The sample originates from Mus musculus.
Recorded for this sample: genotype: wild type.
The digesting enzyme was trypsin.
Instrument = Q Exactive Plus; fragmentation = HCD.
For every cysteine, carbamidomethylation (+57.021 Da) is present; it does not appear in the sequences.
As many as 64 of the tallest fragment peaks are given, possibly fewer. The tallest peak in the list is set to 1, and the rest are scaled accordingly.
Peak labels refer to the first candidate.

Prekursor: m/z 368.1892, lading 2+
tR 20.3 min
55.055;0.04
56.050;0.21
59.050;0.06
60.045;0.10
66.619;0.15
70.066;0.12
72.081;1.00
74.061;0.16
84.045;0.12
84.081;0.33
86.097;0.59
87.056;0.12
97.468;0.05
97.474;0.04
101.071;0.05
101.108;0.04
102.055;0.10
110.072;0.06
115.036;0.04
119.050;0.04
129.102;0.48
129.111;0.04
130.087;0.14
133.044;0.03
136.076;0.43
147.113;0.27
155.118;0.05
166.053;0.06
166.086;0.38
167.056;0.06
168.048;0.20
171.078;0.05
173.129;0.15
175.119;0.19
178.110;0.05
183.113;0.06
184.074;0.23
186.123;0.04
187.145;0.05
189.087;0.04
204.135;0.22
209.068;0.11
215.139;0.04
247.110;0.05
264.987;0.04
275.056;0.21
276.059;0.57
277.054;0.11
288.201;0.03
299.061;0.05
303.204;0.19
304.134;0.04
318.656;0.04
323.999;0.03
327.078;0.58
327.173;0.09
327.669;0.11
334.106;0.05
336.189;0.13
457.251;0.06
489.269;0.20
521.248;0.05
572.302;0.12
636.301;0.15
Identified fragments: 147.113 -> y1 +K | 204.135 -> y2 +G | 303.204 -> y3 +V | 489.269 -> y5 +GE | 636.301 -> y6 +M[Oxidation] | 318.656 -> y6++ | 247.110 -> b2 +VM[Oxidation] | 304.134 -> b3 +G | 129.102 -> y1-H2O | 130.087 -> y1-NH3 | 186.123 -> y2-H2O | 572.302 -> y6-CH4SO | 183.113 -> b2-CH4SO | 336.189 -> precursor-CH4SO++ | 334.106 -> internal-M[Oxidation]GE | 72.081 -> immonium V | 84.045 -> immonium E-H2O | 84.081 -> immonium K-NH3 | 101.108 -> immonium K | 102.055 -> immonium E
Top candidate: VM[Oxidation]GEVGK
Estimated probability: 0.99
Not ruled out: n/a
Monoisotopic mass: 734.3633 Da
Error: +0.8 ppm
Share of listed intensity explained: 39%
Bonds covered: 6 of 6
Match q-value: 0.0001
From protein: ATP-citrate synthase (Acly, Q91V92)
Species: Mus musculus
Residues the ladder does not order: none